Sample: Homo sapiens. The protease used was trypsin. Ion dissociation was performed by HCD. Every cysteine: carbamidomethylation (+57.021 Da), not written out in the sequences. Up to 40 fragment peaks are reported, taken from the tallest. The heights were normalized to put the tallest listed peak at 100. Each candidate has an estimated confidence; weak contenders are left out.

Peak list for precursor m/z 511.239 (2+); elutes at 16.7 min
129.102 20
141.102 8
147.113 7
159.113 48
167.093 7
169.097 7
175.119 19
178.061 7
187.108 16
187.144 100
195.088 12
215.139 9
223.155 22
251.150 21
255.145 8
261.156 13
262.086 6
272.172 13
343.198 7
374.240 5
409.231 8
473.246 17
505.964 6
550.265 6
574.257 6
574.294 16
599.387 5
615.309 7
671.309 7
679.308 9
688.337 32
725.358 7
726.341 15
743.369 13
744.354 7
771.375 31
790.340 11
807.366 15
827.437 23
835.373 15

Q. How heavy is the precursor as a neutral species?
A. The value is 1020.463 Da, the product of (m/z − 1.00728) and 2.

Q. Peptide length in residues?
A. The peptide is 9 residues long.

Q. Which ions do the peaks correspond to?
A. 175.119 y1, 272.172 y2, 473.246 y4, 574.294 y5, 688.337 y6, 835.373 y7, 187.108 b2, 255.145 y2-NH3, 671.309 y6-NH3, 771.375 y7-CH4SO, 169.097 b2-H2O, 159.113 a2

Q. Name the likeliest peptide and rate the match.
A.
1. SVM[+15.9949]NTSNPR, 0.99